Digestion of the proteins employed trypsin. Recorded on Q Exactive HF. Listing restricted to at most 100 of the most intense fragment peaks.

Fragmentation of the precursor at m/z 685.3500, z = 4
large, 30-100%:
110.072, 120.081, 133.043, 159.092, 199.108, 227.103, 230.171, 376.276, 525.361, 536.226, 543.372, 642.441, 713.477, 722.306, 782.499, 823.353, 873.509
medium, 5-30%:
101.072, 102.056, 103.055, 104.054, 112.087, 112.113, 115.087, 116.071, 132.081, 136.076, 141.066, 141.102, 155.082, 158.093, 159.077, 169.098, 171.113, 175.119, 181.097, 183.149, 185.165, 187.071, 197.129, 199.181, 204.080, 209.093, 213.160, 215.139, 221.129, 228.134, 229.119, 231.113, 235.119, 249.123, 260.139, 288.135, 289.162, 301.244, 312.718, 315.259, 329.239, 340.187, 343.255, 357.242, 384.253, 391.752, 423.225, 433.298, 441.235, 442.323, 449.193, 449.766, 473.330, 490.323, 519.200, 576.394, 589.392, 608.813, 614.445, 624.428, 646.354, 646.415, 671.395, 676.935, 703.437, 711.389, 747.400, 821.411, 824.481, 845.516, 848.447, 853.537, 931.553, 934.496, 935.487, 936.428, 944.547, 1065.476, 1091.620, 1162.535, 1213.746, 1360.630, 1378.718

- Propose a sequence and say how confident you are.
  (tmt)-VLTVAC(cam)AFTGEPTPEITWSC(cam)GGR [highly likely]

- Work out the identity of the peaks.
  102.056 (immonium E); 112.087 (immonium R-NH3); 120.081 (immonium F); 133.043 (immonium C(cam)); 141.066 (int. TG-H2O); 158.093 (y1-NH3); 159.077 (int. TG); 159.092 (immonium W); 171.113 (int. VA); 175.119 (y1); 181.097 (int. PT-H2O); 187.071 (int. GE); 197.129 (int. LT-H2O); 199.108 (int. PT); 209.093 (int. EP-H2O); 215.139 (int. LT); 221.129 (int. FT-CO); 227.103 (int. EP); 230.171 (tag ion); 231.113 (int. FT-H2O); 249.123 (int. FT); 260.139 (int. TW-CO); 288.135 (int. TW); 289.162 (y3); 301.244 (a1); 329.239 (b1); 340.187 (int. PEI); 441.235 (int. TPEI); 442.323 (b2); 449.193 (y4); 519.200 (y5-NH3); 525.361 (b3-H2O); 536.226 (y5); 543.372 (b3); 614.445 (a4); 624.428 (b4-H2O); 642.441 (b4); 713.477 (b5); 722.306 (y6); 823.353 (y7); 845.516 (a6); 873.509 (b6); 944.547 (b7); 1065.476 (y9); 1091.620 (b8); 1162.535 (y10); 1360.630 (y12); 1378.718 (b11)
Probable co-eluting peptide: (tmt)-LFVGGLDWSTTQETLR (3+), giving 490.323 (b2); 589.392 (b3); 646.354 (y5); 646.415 (b4); 703.437 (b5); 747.400 (y6); 848.447 (y7); 931.553 (b7); 935.487 (y8)